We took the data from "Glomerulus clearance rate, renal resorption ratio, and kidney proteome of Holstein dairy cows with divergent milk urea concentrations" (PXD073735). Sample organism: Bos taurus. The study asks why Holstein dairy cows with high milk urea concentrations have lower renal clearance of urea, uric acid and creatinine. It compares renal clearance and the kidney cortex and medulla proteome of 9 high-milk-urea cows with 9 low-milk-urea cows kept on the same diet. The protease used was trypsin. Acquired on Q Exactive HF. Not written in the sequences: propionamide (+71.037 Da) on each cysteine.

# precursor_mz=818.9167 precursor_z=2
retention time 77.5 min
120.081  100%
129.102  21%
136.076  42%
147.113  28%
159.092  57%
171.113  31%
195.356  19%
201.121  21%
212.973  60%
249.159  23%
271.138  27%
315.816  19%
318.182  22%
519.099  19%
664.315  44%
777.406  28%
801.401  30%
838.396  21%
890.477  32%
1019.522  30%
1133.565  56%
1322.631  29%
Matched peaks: 147.11 (y1) | 664.32 (y6) | 777.41 (y7) | 890.48 (y8) | 1019.52 (y9) | 1133.57 (y10) | 171.11 (b2) | 318.18 (b3) | 129.10 (y1-H2O) | 120.08 (Imm-F) | 159.09 (Imm-W)
Likeliest peptide: VAFWNELLSQ[Deamidated]EATK
Conf.: strong
Modifications: deamidation on Q10; Elemental formula: C75H113N17O24; Calculated mass: 1635.8144 Da; Precursor error: +2.7 ppm; Cleavages seen: 8 of 13; Species: Bos taurus; Neutral mass: 1635.819 Da; Order not fixed by the main ion series: V1-A2, S9-T13